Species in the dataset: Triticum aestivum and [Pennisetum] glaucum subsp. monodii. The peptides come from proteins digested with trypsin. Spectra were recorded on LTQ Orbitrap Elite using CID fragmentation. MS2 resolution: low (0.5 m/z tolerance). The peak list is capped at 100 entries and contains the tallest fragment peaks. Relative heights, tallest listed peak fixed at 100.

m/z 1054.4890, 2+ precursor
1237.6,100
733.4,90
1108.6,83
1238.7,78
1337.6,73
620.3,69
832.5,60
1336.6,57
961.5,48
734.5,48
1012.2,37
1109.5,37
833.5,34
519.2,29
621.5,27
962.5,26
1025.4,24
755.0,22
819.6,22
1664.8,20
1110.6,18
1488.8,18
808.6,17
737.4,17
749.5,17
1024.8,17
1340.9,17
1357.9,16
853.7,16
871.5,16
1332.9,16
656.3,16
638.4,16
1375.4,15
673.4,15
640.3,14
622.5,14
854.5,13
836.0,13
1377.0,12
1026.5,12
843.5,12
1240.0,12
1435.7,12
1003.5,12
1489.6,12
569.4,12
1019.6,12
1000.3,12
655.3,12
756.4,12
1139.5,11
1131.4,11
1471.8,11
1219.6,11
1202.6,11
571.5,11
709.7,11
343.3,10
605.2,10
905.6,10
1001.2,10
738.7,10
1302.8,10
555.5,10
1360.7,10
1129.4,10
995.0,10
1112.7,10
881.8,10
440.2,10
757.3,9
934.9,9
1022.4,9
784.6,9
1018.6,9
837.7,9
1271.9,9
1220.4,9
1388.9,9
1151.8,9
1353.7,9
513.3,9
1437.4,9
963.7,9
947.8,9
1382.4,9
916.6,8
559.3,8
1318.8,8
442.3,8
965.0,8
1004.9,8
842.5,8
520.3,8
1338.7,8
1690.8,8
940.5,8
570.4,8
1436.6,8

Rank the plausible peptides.
SLNENDVVEFEVITGDDGR 0.99

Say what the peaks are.
y5 519.2, y5 isotope 520.3, y6 620.3, y6 isotope 621.5, b6-H2O 655.3, b6-NH3 656.3, b6 673.4, y7 733.4, y7 isotope 734.5, y8 832.5, y8 isotope 833.5, a8 843.5, b8 871.5, y9 961.5, y9 isotope 962.5, y10 1108.6, y10 isotope 1109.5, y11-H2O 1219.6, y11 1237.6, y11 isotope 1238.7, y12 1336.6, y13 1435.7, y13 isotope 1436.6, b13-NH3 1471.8, b13 1488.8, b13 isotope 1489.6, y15 1664.8

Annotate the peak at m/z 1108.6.
At m/z 1108.6: y10, corresponding to the last 10 residues (FEVITGDDGR), charge 1+.

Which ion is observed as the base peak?
The peak at m/z 1237.6 belongs to y11, i.e. the last 11 residues (EFEVITGDDGR), charge 1+.